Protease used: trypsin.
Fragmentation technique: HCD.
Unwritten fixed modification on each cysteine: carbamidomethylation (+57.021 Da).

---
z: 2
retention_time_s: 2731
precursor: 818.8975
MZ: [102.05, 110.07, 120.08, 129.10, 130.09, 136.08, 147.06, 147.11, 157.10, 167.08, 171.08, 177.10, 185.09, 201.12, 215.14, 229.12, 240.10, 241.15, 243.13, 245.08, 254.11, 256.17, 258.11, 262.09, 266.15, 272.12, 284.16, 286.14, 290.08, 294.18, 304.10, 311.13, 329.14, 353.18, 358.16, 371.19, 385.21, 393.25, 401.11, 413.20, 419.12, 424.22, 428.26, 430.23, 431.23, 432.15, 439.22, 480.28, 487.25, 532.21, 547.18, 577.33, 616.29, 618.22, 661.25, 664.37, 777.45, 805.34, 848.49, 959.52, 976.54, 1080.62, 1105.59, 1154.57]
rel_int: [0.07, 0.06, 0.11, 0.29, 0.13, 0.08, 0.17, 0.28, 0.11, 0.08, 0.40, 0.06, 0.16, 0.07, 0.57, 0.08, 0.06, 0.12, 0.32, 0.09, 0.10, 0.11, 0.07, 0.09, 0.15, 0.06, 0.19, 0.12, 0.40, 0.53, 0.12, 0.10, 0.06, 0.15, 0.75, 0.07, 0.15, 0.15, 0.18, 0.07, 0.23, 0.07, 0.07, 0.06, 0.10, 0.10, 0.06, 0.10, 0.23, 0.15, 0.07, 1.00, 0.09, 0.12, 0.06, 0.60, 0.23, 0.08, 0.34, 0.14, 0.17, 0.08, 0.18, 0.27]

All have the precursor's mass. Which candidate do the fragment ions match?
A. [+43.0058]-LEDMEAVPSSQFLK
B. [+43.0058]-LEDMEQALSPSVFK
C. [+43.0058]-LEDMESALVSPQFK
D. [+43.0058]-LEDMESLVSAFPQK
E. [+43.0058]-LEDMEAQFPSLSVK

B fits best. b and y ions matched in the spectrum: 7 for A, 14 for B, 8 for C, 7 for D and 8 for E.

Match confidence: confident
Interpreted peaks: 577.33 = y5 | 664.37 = y6 | 294.18 = y2 | 848.49 = y8 | 129.10 = a1 | 147.11 = y1 | 777.45 = y7 | 284.16 = int PSV | 1105.59 = y10 | 976.54 = y9 | 185.09 = int SP | 266.15 = int PSV-H2O | 385.21 = int LSPS | 393.25 = y3 | 532.21 = b4 | 959.52 = y9-NH3 | 130.09 = y1-NH3 | 286.14 = b2 | 120.08 = immonium F | 157.10 = b1 | 431.23 = int PSVF | 311.13 = int EQA-H2O | 480.28 = y4 | 254.11 = int SPS-H2O | 245.08 = int ED | 167.08 = int SP-H2O | 371.19 = int SPSV | 102.05 = immonium E | 201.12 = int LS | 258.11 = int EQ | 661.25 = b5 | 240.10 = int EQ-H2O | 329.14 = int EQA | 272.12 = int SPS